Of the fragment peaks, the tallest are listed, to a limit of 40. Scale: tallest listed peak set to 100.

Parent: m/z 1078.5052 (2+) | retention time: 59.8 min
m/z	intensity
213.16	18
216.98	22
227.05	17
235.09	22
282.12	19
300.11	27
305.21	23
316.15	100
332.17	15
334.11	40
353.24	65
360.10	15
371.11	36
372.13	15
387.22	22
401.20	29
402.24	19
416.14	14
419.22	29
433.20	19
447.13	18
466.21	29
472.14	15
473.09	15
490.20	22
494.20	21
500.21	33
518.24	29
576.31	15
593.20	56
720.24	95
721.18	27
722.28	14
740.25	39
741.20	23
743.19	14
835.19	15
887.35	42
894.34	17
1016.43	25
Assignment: FSVLALGDSSYEFFC[Carbamidomethyl]QTGK [98%]
Mods: carbamidomethylation on C15; Chemical formula: C98H142N22O31S; Monoisotopic mass: 2154.9932 Da; Precursor error: +1.2 ppm; Explained intensity: 49%; Bonds covered: 10 of 18; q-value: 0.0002; Species: Bacillus subtilis; Order not shown by the fragments: F1-S2, L6-Y11, T17-K19
Fragment matches: y3 (305.21), y4 (433.20), y5 (593.20), y6 (740.25), y7 (887.35), y8 (1016.43), b2 (235.09), b3 (334.11), b4 (447.13), b5 (518.24), y4-NH3 (416.14), b2-H2O (216.98), b3-H2O (316.15), b5-H2O (500.21), a4 (419.22), a5 (490.20), y6 M+1 (741.20)

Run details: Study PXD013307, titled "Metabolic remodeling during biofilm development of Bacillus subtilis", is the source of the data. Sample species: Bacillus subtilis subsp. subtilis NCIB 3610 = ATCC 6051 = DSM 10. Protease for the digest: trypsin. Fragmentation used: HCD. The fragment scans are low resolution (about ±0.5 m/z).